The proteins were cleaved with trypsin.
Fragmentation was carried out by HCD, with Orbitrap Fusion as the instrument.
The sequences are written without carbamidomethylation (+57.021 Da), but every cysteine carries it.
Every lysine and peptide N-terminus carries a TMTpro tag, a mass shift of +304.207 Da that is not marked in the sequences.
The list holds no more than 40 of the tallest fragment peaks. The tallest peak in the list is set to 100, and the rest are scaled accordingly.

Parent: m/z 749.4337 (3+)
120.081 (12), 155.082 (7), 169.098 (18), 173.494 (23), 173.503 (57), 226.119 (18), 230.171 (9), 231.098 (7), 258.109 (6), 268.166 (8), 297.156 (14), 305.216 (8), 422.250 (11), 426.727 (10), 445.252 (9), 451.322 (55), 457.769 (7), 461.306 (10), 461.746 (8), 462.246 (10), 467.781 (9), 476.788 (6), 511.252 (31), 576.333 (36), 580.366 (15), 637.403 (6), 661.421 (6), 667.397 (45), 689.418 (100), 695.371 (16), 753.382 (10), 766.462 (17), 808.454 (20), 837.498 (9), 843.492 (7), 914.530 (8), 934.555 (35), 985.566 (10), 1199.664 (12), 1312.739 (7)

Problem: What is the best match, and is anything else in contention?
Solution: GVN(deam)LPGAAVDLPAVSEK [firm]

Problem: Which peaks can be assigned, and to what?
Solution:
  155.082 int(PG)
  169.098 int(PA)
  226.119 int(PGA)
  268.166 int(LPG)
  297.156 int(PGAA)
  305.216 cleaved tag
  451.322 y1
  461.306 b2
  467.781 y6^2
  511.252 int(PGAAVD)
  576.333 b3
  580.366 y2
  661.421 a4
  667.397 y3
  689.418 b4
  766.462 y4
  837.498 y5
  843.492 b6
  914.530 b7
  934.555 y6
  985.566 b8
  1199.664 b10
  1312.739 b11

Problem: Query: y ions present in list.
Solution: y1, y2, y3, y4, y5 and y6.

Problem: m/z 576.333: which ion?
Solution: The ion observed at m/z 576.333 is b3. It represents the first 3 residues (GVN), charge 1+.